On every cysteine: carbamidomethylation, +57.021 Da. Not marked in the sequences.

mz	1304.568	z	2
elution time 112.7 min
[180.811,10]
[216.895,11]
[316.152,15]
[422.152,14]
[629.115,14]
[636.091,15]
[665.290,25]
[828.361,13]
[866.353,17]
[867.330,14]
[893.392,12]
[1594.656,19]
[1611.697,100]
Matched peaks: 665.290 y5 | 828.361 y6 +Y | 1611.697 y13 | 316.152 b3 +TVD | 1594.656 y13-NH3 | 866.353 b7-H2O | 867.330 b7-NH3 | 422.152 internal-FCN
Best candidate: TVDFCNFIPDNSQLEYTQECK (60%)

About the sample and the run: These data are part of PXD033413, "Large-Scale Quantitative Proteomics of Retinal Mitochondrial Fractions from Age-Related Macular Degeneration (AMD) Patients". This one is from Homo sapiens. Recorded for this sample: material: retinal pigment epithelium, organelle-enriched fraction; clinical group: early AMD (Minnesota Grading System stage 2). Enzyme: trypsin. The experiment used Orbitrap Fusion Lumos as its mass spectrometer.